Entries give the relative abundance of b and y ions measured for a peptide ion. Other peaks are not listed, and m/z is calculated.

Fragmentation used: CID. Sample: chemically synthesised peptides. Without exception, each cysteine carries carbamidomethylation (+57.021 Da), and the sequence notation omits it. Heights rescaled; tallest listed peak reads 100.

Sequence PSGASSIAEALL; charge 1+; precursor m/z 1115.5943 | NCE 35
#1 [984.500,100] "b11"
#2 [871.416,73] "b10"
#3 [800.378,34] "b9"
#4 [600.299,11] "b7"
#5 [671.336,10] "b8"
#6 [400.183,9] "b5"
#7 [931.509,3] "y10"
#8 [487.215,2] "b6"
#9 [629.387,1] "y6"
#10 [803.451,1] "y8"

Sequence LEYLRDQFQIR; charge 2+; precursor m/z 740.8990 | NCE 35
#1 [619.836,100] "y9++"
#2 [790.409,58] "b6"
#3 [691.389,55] "y5"
#4 [806.416,23] "y6"
#5 [1306.679,20] "b10"
#6 [1193.595,14] "b9"
#7 [675.382,12] "b5"
#8 [563.330,8] "y4"
#9 [1065.536,8] "b8"
#10 [918.468,7] "b7"
#11 [243.134,4] "b2"
#12 [406.197,4] "b3"
#13 [416.262,4] "y3"
#14 [481.762,3] "y7++"
#15 [288.203,2] "y2"
#16 [519.281,2] "b4"
#17 [538.304,2] "y8++"
#18 [597.301,2] "b9++"
#19 [684.357,2] "y10++"
#20 [533.272,1] "b8++"

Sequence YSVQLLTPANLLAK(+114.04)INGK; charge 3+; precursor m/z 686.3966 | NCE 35
#1 [626.872,100] "y11++"
#2 [733.938,80] "y13++"
#3 [677.396,71] "y12++"
#4 [790.480,70] "y14++"
#5 [854.509,47] "y15++"
#6 [744.436,45] "y6"
#7 [591.314,36] "b5"
#8 [673.399,25] "y5"
#9 [704.398,24] "b6"
#10 [904.044,23] "y16++"
#11 [857.520,22] "y7"
#12 [947.560,16] "y17++"
#13 [431.261,13] "y4"
#14 [478.230,13] "b4"
#15 [805.445,12] "b7"
#16 [318.177,11] "y3"
#17 [429.264,11] "y7++"
#18 [578.346,9] "y10++"
#19 [870.506,7] "b15++"
#20 [927.528,7] "b16++"
#21 [1087.578,7] "b10"
#22 [542.827,6] "y9++"
#23 [1252.737,6] "y11"
#24 [251.103,5] "b2"
#25 [485.806,5] "y8++"
#26 [813.964,5] "b14++"
#27 [956.039,5] "b17++"
#28 [1200.662,5] "b11"
#29 [970.604,4] "y8"
#30 [1084.647,4] "y9"
#31 [350.171,3] "b3"
#32 [372.722,3] "y6++"
#33 [902.498,3] "b8"
#34 [204.134,2] "y2"
#35 [973.535,2] "b9"
#36 [1353.785,2] "y12"
#37 [216.134,1] "y4++"
#38 [337.203,1] "y5++"
#39 [1155.684,1] "y10"

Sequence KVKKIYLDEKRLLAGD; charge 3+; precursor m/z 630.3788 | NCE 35
#1 [831.483,100] "y14++"
#2 [881.017,83] "y15++"
#3 [767.435,42] "y13++"
#4 [451.259,39] "y8++"
#5 [703.388,22] "y12++"
#6 [988.619,22] "b8"
#7 [814.517,20] "b13++"
#8 [597.445,18] "b5"
#9 [386.737,15] "y7++"
#10 [772.468,13] "y7"
#11 [494.813,12] "b8++"
#12 [901.510,12] "y8"
#13 [644.373,11] "y6"
#14 [701.432,11] "b11++"
#15 [878.546,11] "b15++"
#16 [559.334,10] "b9++"
#17 [646.846,10] "y11++"
#18 [757.974,10] "b12++"
#19 [1016.537,9] "y9"
#20 [565.314,8] "y10++"
#21 [508.772,7] "y9++"
#22 [850.035,7] "b14++"
#23 [262.103,5] "y3"
#24 [356.266,5] "b3"
#25 [484.361,5] "b4"
#26 [760.508,5] "b6"
#27 [873.592,5] "b7"
#28 [228.171,4] "b2"
#29 [437.300,4] "b7++"
#30 [1117.662,4] "b9"
#31 [488.271,3] "y5"
#32 [623.382,3] "b10++"
#33 [1129.621,3] "y10"
#34 [1292.684,3] "y11"
#35 [191.066,2] "y2"
#36 [375.187,2] "y4"
#37 [380.758,2] "b6++"
#38 [242.684,1] "b4++"
#39 [299.226,1] "b5++"
#40 [1405.769,1] "y12"

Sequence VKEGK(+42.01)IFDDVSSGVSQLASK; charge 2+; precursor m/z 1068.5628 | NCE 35
#1 [1439.701,100] "y14"
#2 [1177.606,89] "y12"
#3 [963.511,82] "y10"
#4 [959.520,69] "b8"
#5 [1292.633,55] "y13"
#6 [1173.615,52] "b10"
#7 [1552.785,49] "y15"
#8 [697.424,42] "b6"
#9 [633.357,40] "y6"
#10 [1503.769,40] "b14"
#11 [876.479,32] "y9"
#12 [789.446,31] "y8"
#13 [844.493,29] "b7"
#14 [1260.647,23] "b11"
#15 [1019.029,20] "y19++"
#16 [1779.912,20] "y17"
#17 [584.340,18] "b5"
#18 [1074.547,16] "b9"
#19 [1718.859,16] "b16"
#20 [418.266,15] "y4"
#21 [995.510,15] "b19++"
#22 [1831.944,15] "b17"
#23 [1347.679,14] "b12"
#24 [1902.981,14] "b18"
#25 [357.213,12] "b3"
#26 [954.981,12] "y18++"
#27 [951.994,10] "b18++"
#28 [1908.955,10] "y18"
#29 [1404.701,9] "b13"
#30 [916.475,8] "b17++"
#31 [1590.801,8] "b15"
#32 [546.325,7] "y5"
#33 [732.425,7] "y7"
#34 [859.933,7] "b16++"
#35 [1722.891,6] "y16"
#36 [890.460,5] "y17++"
#37 [861.949,4] "y16++"
#38 [1990.013,4] "b19"
#39 [305.182,3] "y3"
#40 [482.259,3] "y10++"
#41 [589.307,3] "y12++"
#42 [720.354,3] "y14++"
#43 [752.388,3] "b14++"
#44 [1062.579,3] "y11"
#45 [414.235,2] "b4"
#46 [646.820,2] "y13++"
#47 [674.343,2] "b12++"
#48 [702.854,2] "b13++"
#49 [776.896,1] "y15++"

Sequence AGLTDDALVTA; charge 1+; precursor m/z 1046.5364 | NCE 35
#1 [856.441,100] "b9"
#2 [957.489,37] "b10"
#3 [757.373,29] "b8"
#4 [644.289,5] "b7"
#5 [573.251,4] "b6"
#6 [458.225,2] "b5"
#7 [975.499,2] "y10"
#8 [589.319,1] "y6"
#9 [918.478,1] "y9"

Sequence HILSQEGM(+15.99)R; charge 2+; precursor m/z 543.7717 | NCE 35
#1 [836.393,100] "y7"
#2 [251.150,37] "b2"
#3 [723.309,24] "y6"
#4 [949.477,11] "y8"
#5 [364.234,5] "b3"
#6 [379.176,5] "y3"
#7 [708.367,5] "b6"
#8 [508.218,4] "y4"
#9 [636.277,4] "y5"
#10 [451.266,2] "b4"
#11 [475.242,2] "y8++"
#12 [579.325,2] "b5"
#13 [912.424,1] "b8"

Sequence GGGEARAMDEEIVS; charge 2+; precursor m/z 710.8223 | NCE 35
#1 [658.301,100] "b13++"
#2 [608.767,74] "b12++"
#3 [1216.526,17] "b12"
#4 [1103.442,10] "b11"
#5 [552.225,8] "b11++"
#6 [599.290,7] "b7"
#7 [845.357,4] "b9"
#8 [730.330,3] "b8"
#9 [974.400,3] "b10"
#10 [528.253,2] "b6"
#11 [576.288,2] "y5"

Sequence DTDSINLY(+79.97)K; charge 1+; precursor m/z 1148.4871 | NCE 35
#1 [817.386,100] "y6"
#2 [1033.460,85] "y8"
#3 [617.269,49] "y4"
#4 [390.142,29] "y2"
#5 [503.227,23] "y3"
#6 [932.412,20] "y7"
#7 [1002.382,19] "b8"
#8 [730.354,10] "y5"
#9 [759.352,10] "b7"
#10 [646.268,6] "b6"
#11 [419.141,1] "b4"
#12 [532.225,1] "b5"

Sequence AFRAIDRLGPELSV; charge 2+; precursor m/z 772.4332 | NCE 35
#1 [674.362,100] "b6"
#2 [870.504,100] "y8"
#3 [613.836,45] "b11++"
#4 [713.894,26] "b13++"
#5 [1169.652,16] "y11"
#6 [714.403,13] "y7"
#7 [670.378,12] "b12++"
#8 [663.380,9] "y12++"
#9 [549.314,8] "b10++"
#10 [985.531,8] "y9"
#11 [559.335,6] "b5"
#12 [736.915,6] "y13++"
#13 [375.214,5] "b3"
#14 [830.463,5] "b7"
#15 [1098.615,5] "y10"
#16 [415.735,4] "b7++"
#17 [544.298,4] "y5"
#18 [601.319,4] "y6"
#19 [446.251,3] "b4"
#20 [500.788,3] "b9++"
#21 [1000.569,3] "b9"
#22 [472.277,1] "b8++"
#23 [585.330,1] "y11++"
#24 [943.547,1] "b8"

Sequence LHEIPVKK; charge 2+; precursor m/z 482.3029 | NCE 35
#1 [713.456,100] "y6"
#2 [425.761,91] "y7++"
#3 [251.150,74] "b2"
#4 [471.329,36] "y4"
#5 [380.193,32] "b3"
#6 [584.413,26] "y5"
#7 [493.277,21] "b4"
#8 [817.493,17] "b7"
#9 [689.398,15] "b6"
#10 [147.113,7] "y1"
#11 [275.208,5] "y2"
#12 [374.276,3] "y3"
#13 [409.250,3] "b7++"
#14 [590.330,3] "b5"
#15 [850.515,1] "y7"